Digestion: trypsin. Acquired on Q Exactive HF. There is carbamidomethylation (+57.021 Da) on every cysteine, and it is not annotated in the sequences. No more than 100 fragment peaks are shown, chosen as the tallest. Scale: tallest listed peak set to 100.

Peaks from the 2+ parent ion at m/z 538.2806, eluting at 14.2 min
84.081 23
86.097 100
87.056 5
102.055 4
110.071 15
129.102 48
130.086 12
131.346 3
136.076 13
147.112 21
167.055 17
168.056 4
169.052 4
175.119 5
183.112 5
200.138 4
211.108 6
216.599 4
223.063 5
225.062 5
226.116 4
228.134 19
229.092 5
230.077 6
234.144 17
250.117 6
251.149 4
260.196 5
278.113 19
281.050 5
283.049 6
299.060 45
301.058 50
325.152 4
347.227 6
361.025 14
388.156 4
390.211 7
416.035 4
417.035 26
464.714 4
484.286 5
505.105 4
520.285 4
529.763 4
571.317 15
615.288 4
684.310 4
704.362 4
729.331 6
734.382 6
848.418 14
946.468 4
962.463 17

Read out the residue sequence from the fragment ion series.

Precursor at m/z 538.2806 and 2+, hence neutral mass 1074.547 Da.

y series read C-terminus first; origin at water plus a proton (19.018):
y1 147.112: +128.094 = K
y2 234.144: +87.032 = S
y3 347.227: +113.083 = L/I
y4 484.286: +137.059 = H
y5 571.317: +87.031 = S
y6 734.382: +163.065 = Y
y7 848.418: +114.036 = N
y8 962.463: +114.045 = N
Final y -> MH+: 113.09 = L/I

The b-ion series, read from the N-terminus, with a start of 1.007 (one proton):
b2 228.134: +227.127 = tentatively A + R, or L/I + N, or Q + V, order unknown
b(n) 729.331: +501.197 = a stretch of undetermined residues
Beyond the last b ion, up to the whole peptide (MH+, less water): 328.21 = a stretch of undetermined residues

For the matched peptide, INNYSHISK, the calculated mass is 1074.546 Da. The mass differences alone cannot distinguish L from I.

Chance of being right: 99%
Peak assignments:
- immonium K-NH3, 84.081
- immonium L/I, 86.097
- immonium N, 87.056
- immonium H, 110.071
- y1-H2O, 129.102
- y1-NH3, 130.086
- immonium Y, 136.076
- y1, 147.112
- a2, 200.138
- b2-NH3, 211.108
- b2, 228.134
- int(NN), 229.092
- y2, 234.144
- int(NY-CO), 250.117
- int(HI), 251.149
- int(NY), 278.113
- b3-NH3, 325.152
- y3, 347.227
- y4, 484.286
- precursor-NH3++, 529.763
- y5, 571.317
- b6, 729.331
- y6, 734.382
- y7, 848.418
- y8, 962.463